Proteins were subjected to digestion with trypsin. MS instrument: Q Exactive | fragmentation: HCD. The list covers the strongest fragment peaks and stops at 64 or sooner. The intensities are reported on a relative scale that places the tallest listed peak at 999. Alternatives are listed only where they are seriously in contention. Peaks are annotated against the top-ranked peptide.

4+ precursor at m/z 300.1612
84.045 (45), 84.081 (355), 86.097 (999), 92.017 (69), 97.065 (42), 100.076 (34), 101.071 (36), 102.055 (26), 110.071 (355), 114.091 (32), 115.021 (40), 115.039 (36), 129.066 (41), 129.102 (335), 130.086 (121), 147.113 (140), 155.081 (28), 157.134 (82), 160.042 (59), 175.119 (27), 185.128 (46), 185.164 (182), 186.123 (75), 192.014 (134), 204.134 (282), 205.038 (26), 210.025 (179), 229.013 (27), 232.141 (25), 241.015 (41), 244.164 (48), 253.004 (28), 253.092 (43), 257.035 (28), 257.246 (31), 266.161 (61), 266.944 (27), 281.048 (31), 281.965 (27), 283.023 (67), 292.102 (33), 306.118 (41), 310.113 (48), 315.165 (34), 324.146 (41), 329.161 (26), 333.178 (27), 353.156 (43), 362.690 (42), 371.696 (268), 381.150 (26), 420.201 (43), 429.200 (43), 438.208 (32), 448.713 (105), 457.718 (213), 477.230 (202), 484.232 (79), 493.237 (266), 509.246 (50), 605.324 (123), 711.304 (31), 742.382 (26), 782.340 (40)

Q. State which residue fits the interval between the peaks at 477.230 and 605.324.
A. Between the peaks lies a gap of 128.094, matching lysine (K), for which the residue mass is 128.095.

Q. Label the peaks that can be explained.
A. 84.045 -> imm E-H2O; 84.081 -> imm K-NH3; 86.097 -> imm L/I; 101.071 -> internal AG-CO; 102.055 -> imm E; 110.071 -> imm H; 129.066 -> internal AG; 129.102 -> y1-H2O; 130.086 -> y1-NH3; 147.113 -> y1; 157.134 -> internal IA-CO; 185.128 -> internal IA; 185.164 -> a2; 186.123 -> y2-H2O; 204.134 -> y2; 253.092 -> internal DH; 266.161 -> internal HK; 310.113 -> internal GDH; 315.165 -> y3-H2O; 329.161 -> y10³⁺; 333.178 -> y3; 362.690 -> y7-H2O²⁺; 371.696 -> y7²⁺; 381.150 -> internal AGDH; 438.208 -> internal GDHK; 448.713 -> y9-H2O²⁺; 457.718 -> y9²⁺; 477.230 -> y5; 484.232 -> y10-H2O²⁺; 493.237 -> y10²⁺; 605.324 -> y6; 742.382 -> y7

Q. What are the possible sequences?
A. VIAGDHKGSEGK, probability 99%